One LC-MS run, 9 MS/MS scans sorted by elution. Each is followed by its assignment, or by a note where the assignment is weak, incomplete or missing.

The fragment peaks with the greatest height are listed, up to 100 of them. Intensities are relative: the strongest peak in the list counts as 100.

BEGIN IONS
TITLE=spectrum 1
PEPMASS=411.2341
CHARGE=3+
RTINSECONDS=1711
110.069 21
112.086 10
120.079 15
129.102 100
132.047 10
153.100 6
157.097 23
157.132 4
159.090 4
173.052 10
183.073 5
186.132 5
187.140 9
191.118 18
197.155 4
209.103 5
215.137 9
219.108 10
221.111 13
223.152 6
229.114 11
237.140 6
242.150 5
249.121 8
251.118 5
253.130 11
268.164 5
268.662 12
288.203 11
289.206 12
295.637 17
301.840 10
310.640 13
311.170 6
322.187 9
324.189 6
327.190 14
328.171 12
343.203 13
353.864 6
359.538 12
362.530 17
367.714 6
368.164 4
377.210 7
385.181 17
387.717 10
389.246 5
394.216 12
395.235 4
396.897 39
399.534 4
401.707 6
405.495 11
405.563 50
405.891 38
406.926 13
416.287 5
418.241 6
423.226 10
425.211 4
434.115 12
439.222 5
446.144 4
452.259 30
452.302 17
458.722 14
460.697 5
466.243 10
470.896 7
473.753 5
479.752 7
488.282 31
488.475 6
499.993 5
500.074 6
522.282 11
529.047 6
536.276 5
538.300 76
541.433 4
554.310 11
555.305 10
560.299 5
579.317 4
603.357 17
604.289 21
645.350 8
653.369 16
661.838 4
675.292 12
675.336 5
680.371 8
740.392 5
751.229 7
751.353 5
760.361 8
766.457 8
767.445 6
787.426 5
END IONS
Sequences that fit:
* [+43.0058]-ITAHLVHELR - 85%
What each peak is:
immonium H	110.069
immonium R-NH3	112.086
a(1)	129.102
b(1)	157.097
y(2)	288.203
b(3)-H2O	311.170
internal AHL	322.187
y(5)^2	327.190
precursor-NH3^3	405.563
y(7)^2	452.259
b(4)	466.243
y(9)^2	538.300
y(4)	554.310
b(5)	579.317
y(5)	653.369
y(6)	766.457

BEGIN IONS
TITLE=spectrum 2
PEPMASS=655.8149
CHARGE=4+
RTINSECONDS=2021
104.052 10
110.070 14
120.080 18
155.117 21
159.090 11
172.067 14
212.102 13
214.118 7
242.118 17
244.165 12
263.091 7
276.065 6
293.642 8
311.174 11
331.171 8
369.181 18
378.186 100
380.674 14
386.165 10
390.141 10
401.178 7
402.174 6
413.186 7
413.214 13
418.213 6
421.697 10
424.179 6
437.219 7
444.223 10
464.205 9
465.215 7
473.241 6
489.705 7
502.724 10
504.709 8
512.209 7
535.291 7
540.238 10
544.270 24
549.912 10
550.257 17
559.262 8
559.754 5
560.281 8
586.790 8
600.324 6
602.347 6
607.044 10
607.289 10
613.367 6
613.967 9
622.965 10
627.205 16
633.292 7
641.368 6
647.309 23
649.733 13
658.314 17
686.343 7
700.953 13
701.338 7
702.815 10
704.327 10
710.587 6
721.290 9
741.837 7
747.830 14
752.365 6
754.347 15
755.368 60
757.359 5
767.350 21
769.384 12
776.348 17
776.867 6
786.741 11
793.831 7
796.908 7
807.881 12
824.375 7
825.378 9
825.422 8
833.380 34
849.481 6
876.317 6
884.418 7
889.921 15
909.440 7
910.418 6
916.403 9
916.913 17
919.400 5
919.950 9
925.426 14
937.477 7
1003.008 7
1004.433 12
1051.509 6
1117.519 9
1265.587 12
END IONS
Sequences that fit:
* FN[-17.0265]GGGHINHSIFWTNLSPNGGGEPK - 20%
* FNGGGHIN[-17.0265]HSIFWTNLSPNGGGEPK - 20%
Same sequence; the site is what is uncertain.
What each peak is, taking the likeliest candidate:
immonium H	110.070
immonium F	120.080
immonium W	159.090
internal PN	212.102
y(2)	244.165
y(8)-H2O^2	369.181
y(8)^2	378.186
internal WTN	402.174
y(9)-NH3^2	413.186
y(9)^2	421.697
b(10)^2	502.724
internal PNGGGE	512.209
y(6)	544.270
b(11)-H2O^2	550.257
b(11)^2	559.262
y(7)	658.314
y(14)^2	752.365
y(8)	755.368
b(14)-H2O^2	767.350
b(14)^2	776.348
b(24)^3	825.378
b(15)^2	833.380
b(16)^2	889.921
y(10)-H2O	937.477
b(10)	1004.433
y(11)-H2O	1051.509
b(11)	1117.519

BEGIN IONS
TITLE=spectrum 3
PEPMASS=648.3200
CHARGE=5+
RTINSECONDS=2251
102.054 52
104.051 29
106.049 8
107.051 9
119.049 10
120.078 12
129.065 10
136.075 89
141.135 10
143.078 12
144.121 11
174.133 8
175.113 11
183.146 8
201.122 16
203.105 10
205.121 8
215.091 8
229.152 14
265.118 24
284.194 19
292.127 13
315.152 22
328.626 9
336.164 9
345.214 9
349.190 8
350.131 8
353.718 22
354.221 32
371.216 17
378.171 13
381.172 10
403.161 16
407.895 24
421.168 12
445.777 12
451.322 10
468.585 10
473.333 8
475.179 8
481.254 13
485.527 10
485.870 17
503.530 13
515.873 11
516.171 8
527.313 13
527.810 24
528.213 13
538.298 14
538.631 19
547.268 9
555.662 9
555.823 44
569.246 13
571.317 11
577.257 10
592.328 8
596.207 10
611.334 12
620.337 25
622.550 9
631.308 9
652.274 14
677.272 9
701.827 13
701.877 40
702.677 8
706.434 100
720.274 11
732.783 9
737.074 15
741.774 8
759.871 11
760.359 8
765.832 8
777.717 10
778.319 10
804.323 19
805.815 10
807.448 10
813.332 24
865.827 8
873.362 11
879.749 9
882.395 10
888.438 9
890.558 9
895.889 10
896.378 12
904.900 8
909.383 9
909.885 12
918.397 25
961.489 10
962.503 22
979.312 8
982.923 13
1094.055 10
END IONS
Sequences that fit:
* TTGIVM[+15.9949]DSGDGVTHTVPIYEGYALPHAILR, carrying a calcium ion in place of two protons (+37.947 Da) at an undetermined site - 40%
What each peak is:
immonium E	102.054
immonium M	104.051
immonium Y	136.075
b(2)	203.105
internal GYA	292.127
y(6)-NH3^2	345.214
internal YEG	350.131
y(6)^2	353.718
internal EGYA	421.168
y(8)^2	445.777
y(9)^2	527.313
y(14)^3	538.298
y(14)^3 M+1	538.631
y(10)^2	555.823
y(15)^3	571.317
y(11)-H2O^2	611.334
y(11)^2	620.337
y(12)^2	701.877
y(6)	706.434
b(16)-H2O^2	804.323
b(16)^2	813.332
y(8)	890.558
b(18)^2	918.397

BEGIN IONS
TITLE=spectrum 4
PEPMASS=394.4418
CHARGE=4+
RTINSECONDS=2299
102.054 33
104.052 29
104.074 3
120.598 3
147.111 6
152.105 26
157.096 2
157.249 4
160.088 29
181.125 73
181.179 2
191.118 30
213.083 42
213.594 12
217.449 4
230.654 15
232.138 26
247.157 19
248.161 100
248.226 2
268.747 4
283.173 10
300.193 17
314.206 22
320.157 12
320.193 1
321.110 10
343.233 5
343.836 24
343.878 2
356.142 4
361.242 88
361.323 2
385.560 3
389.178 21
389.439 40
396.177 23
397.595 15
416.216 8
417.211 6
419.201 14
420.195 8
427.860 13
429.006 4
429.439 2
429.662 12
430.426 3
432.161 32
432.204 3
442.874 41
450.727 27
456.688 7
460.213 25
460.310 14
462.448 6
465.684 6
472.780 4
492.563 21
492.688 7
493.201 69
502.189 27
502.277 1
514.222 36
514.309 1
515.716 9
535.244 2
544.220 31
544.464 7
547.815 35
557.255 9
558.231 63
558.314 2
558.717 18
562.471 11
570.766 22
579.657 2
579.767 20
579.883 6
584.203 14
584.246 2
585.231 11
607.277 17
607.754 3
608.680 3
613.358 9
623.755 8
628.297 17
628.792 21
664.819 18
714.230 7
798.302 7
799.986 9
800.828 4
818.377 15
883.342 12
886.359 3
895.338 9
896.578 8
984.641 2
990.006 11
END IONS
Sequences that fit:
* TFAPEEISAMVLTK, carrying a calcium ion in place of two protons (+37.947 Da) at an undetermined site - 90%
What each peak is:
immonium E	102.054
immonium M	104.052
y(1)	147.111
y(3)^2	181.125
y(4)^2	230.654
y(2)	248.161
internal VLT	314.206
b(3)	320.157
y(3)-H2O	343.233
y(3)	361.242
b(4)	417.211
y(4)	460.310
y(10)-H2O^2	570.766
y(10)^2	579.767
b(5)	584.203
y(11)^2	628.297
y(11)^2 M+1	628.792
b(8)-H2O	895.338

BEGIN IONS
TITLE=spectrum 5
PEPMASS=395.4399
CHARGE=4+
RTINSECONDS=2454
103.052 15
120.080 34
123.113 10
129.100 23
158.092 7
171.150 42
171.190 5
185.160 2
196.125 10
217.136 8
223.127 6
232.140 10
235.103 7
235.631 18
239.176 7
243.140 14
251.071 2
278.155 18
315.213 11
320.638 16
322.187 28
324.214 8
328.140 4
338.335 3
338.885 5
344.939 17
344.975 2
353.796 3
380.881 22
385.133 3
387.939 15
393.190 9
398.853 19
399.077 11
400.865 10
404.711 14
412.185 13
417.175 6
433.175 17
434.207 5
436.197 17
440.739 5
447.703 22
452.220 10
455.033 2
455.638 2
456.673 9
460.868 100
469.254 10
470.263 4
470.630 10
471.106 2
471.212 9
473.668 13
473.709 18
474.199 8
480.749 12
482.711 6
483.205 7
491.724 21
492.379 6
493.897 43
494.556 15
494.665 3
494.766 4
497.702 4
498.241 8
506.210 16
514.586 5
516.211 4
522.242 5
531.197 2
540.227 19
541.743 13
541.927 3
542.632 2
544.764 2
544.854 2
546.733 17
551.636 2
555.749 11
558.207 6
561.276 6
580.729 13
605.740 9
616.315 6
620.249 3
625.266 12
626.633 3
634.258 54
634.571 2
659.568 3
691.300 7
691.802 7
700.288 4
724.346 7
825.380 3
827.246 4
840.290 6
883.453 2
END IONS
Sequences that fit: not identified

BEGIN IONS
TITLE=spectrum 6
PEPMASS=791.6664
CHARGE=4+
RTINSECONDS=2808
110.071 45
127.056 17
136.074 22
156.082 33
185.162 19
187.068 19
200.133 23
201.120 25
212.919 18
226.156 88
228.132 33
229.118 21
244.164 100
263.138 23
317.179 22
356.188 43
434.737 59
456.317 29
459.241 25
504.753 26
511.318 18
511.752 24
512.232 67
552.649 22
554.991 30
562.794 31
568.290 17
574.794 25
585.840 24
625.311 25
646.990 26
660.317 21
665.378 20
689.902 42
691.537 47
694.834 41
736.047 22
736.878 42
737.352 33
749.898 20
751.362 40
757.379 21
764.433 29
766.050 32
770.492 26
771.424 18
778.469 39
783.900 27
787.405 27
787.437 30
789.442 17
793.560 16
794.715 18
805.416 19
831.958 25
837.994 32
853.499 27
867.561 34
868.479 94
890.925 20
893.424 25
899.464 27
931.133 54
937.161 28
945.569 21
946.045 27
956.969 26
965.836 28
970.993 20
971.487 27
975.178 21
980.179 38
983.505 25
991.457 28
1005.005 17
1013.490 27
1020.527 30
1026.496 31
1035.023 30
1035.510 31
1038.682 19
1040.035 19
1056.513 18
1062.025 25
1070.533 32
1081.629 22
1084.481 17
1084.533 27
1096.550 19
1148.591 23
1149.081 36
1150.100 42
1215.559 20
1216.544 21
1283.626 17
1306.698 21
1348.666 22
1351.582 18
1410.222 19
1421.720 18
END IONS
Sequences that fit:
* NLQLDYVDLYLIHFPVSVKPGEEVIPK with a potassium ion in place of a proton (+37.956 Da) (unlocalised) - 40%
What each peak is:
immonium H	110.071
immonium Y	136.074
b(2)	228.132
y(2)	244.164
b(3)	356.188
y(8)^2	434.737
y(4)	456.317
internal PVSVK	511.318
internal PGEEV	512.232
internal PGEEVI	625.311
y(13)^2	689.902
b(19)^3	766.050
y(7)	771.424
precursor-NH3^4	787.405
y(15)^2	831.958
y(8)	868.479
b(14)^2	893.424
b(17)-NH3^2	1026.496
b(17)^2	1035.023
b(18)^2	1084.533
b(19)^2	1148.591

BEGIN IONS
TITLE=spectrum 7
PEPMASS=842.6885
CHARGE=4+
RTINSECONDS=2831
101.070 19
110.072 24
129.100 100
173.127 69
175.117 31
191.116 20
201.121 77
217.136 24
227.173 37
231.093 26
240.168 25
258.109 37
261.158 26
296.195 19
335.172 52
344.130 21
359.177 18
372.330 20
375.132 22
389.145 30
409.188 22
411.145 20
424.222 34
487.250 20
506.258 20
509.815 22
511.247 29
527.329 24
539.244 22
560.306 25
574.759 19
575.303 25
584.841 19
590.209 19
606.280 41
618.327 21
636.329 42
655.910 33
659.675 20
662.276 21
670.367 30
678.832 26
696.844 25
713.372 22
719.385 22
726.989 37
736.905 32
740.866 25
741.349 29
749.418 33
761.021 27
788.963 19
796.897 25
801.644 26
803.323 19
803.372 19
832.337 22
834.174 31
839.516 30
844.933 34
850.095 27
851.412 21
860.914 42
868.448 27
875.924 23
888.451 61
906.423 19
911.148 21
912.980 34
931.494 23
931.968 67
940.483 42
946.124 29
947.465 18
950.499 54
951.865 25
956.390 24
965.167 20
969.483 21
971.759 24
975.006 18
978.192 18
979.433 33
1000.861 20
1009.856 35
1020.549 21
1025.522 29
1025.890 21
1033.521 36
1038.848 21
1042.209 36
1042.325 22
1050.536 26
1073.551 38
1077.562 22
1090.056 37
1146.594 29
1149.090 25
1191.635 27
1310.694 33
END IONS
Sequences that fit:
* SIVDYK[+43.0058]PNLDLLEQQHQLIQEALIFDNK - 35%
What each peak is:
immonium Q	101.070
immonium H	110.072
y(1)-H2O	129.100
a(2)	173.127
b(2)	201.121
y(2)	261.158
y(5)-H2O	618.327
y(5)	636.329
y(6)	749.418
b(21)^3	850.095
y(15)^2	912.980
y(8)-H2O	931.494
y(17)-NH3^2	1025.522
b(9)	1073.551
y(9)	1077.562

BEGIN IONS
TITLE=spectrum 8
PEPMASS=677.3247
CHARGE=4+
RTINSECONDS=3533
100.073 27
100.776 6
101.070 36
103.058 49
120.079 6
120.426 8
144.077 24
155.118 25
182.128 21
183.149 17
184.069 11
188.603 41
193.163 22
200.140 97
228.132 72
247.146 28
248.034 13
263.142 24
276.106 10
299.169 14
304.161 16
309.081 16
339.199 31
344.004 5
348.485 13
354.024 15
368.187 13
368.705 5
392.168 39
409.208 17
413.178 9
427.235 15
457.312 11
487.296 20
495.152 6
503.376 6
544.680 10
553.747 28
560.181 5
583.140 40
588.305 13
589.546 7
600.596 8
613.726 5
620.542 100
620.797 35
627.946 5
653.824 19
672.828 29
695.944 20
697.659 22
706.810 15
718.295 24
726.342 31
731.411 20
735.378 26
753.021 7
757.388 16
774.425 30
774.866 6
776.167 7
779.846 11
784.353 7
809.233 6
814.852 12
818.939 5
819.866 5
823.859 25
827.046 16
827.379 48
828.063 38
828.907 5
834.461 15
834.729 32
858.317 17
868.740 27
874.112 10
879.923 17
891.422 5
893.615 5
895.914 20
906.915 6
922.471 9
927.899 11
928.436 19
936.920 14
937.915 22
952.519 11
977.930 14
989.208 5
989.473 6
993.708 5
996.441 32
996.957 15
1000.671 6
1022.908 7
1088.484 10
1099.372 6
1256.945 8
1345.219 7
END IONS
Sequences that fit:
* NLPQYVSNELLEEAFSVFGQVER + a potassium ion in place of a proton (+37.956 Da) (site open) - 40%
What each peak is:
immonium Q	101.070
immonium F	120.079
a(2)	200.140
b(2)	228.132
y(2)	304.161
y(6)^2	368.187
y(7)-NH3^2	409.208
y(5)	588.305
y(21)^4	620.542
y(21)^4 M+1	620.797
precursor-H2O^4	672.828
y(6)	735.378
y(13)^2	774.866
y(7)	834.461
y(15)^2	895.914
y(17)^2	996.441

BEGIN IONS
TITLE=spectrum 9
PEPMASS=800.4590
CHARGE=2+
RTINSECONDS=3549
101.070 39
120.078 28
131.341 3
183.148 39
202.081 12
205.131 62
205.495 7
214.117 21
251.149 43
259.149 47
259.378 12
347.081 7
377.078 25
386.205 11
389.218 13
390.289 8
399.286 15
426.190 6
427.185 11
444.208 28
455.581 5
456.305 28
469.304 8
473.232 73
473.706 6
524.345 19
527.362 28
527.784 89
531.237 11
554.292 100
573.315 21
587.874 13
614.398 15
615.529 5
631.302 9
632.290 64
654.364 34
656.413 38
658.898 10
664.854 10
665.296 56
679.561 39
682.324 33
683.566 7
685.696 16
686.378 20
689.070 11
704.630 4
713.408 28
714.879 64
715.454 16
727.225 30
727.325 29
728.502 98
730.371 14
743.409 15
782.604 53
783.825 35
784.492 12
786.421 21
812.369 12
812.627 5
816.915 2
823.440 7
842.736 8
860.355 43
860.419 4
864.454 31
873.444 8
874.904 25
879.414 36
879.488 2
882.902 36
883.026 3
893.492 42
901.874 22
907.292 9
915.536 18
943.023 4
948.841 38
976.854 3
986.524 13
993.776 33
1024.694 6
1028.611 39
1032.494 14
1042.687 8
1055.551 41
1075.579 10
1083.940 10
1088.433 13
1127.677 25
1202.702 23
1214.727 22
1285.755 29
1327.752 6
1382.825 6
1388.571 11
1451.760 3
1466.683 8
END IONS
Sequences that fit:
* [+43.0058]-SALASVIMGLSPILGK - 85%
What each peak is:
b(2)	202.081
b(4)	386.205
b(5)	473.232
y(5)	527.362
b(6)-H2O	554.292
y(6)	614.398
y(8)	784.492
b(9)	873.444
y(9)	915.536
b(10)	986.524
y(10)	1028.611
b(11)-H2O	1055.551
y(11)	1127.677
y(12)	1214.727
y(13)	1285.755

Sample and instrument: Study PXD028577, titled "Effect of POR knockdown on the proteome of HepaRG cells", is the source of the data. This sample is of Homo sapiens origin. Sample conditions: strain: HepaRG; material: differentiated HepaRG cells. The digesting enzyme was trypsin. The measurements were made on 6550 iFunnel Q-TOF LC/MS.